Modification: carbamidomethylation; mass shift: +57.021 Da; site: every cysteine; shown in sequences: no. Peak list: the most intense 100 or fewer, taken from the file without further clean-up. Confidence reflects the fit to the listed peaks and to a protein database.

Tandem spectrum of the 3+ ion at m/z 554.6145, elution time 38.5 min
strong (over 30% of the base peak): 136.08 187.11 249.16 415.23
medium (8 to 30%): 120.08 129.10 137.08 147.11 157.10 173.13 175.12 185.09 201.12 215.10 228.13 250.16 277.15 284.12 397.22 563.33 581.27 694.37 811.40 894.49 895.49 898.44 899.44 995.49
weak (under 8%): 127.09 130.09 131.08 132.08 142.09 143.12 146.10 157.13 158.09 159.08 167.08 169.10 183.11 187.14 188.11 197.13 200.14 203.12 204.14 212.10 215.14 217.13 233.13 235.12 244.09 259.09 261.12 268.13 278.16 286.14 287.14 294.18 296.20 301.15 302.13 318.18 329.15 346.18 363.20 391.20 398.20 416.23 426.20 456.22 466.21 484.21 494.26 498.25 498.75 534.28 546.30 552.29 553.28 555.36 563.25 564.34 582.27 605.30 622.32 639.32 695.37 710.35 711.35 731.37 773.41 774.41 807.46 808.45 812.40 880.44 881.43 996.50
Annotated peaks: 136.08 [Y immonium], 249.16 [internal IY-CO], 187.11 [y2-NH3], 415.23 [y4], 228.13 [b3], 277.15 [internal IY], 898.44 [y9], 129.10 [y1-H2O], 995.49 [y10], 811.40 [y8], 581.27 [internal PSTASH], 250.16 [internal IY-CO M+1], 157.10 [internal PS-CO], 899.44 [y9 M+1], 147.11 [y1], 137.08 [Y immonium M+1], 185.09 [internal PS], 996.50 [y10 M+1], 416.23 [y4 M+1], 710.35 [y7], 204.14 [y2], 398.20 [y4-NH3], 639.32 [y6], 130.09 [y1-NH3], 233.13 [internal YP-CO], 391.20 [b4], 261.12 [internal YP], 318.18 [y3], 200.14 [a3], 363.20 [a4], 498.25 [y10^2], 552.29 [y5], 167.08 [internal PS-H2O], 268.13 [internal PST-H2O], 131.08 [internal AS-CO], 812.40 [y8 M+1], 582.27 [internal PSTASH M+1], 212.10 [internal PN], 159.08 [internal AS], 188.11 [y2-NH3 M+1], 498.75 [y10^2 M+1], 711.35 [y7 M+1], 235.12 [internal HP], 286.14 [internal PST], 278.16 [internal IY M+1], 301.15 [y3-NH3]
Best match: GGIYIYPSTASHPNGK (confidence 99%)
Modifications: none
Calculated mass: 1660.8209 Da
Mass error: +0.5 ppm
Intensity explained: 60%
Source protein: Fructose-1,6-bisphosphatase class 1 (fbp, B4F298)
Protein positions: 256-271
Residues the ladder does not order: G1-I3, I5-Y6

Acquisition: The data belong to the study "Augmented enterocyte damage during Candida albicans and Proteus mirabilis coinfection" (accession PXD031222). The study's record names Candida albicans and Proteus mirabilis HI4320. Sample details: strain: HI4320; medium: KBM cell culture medium; treatment: none (unconditioned medium); time: 5 h. Enzymatic digestion was performed using trypsin. Note that the instrument was Q Exactive HF.